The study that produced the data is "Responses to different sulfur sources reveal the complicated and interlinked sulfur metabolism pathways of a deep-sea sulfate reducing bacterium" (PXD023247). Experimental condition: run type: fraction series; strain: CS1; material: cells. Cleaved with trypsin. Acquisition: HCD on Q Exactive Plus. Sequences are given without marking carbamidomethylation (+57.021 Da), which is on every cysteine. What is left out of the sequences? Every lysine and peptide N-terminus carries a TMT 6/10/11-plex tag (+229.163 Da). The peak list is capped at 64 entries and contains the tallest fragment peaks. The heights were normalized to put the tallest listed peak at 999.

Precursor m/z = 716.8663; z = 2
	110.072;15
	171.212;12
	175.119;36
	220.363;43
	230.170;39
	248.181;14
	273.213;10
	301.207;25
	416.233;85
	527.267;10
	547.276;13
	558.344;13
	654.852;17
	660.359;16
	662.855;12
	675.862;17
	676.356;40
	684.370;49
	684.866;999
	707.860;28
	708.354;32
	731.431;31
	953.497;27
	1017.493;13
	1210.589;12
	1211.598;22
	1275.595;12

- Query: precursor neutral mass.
  Applying (m/z − 1.00728) × 2 yields 1431.718 Da.

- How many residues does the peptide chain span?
  A total of 11 residues.

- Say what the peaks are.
  175.12 y1 +R, 527.27 y5, 1017.49 y9, 301.21 b1 +A, 416.23 b2 +D, 547.28 b3 +M, 660.36 b4 +I, 953.50 y9-CH4SO, 273.21 a1, 684.87 precursor-CH4SO++, 707.86 precursor-H2O++, 708.35 precursor-NH3++, 110.07 immonium H, 230.17 intact tag

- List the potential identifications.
  * ADMIVM(+15.99)GTHGR (98%)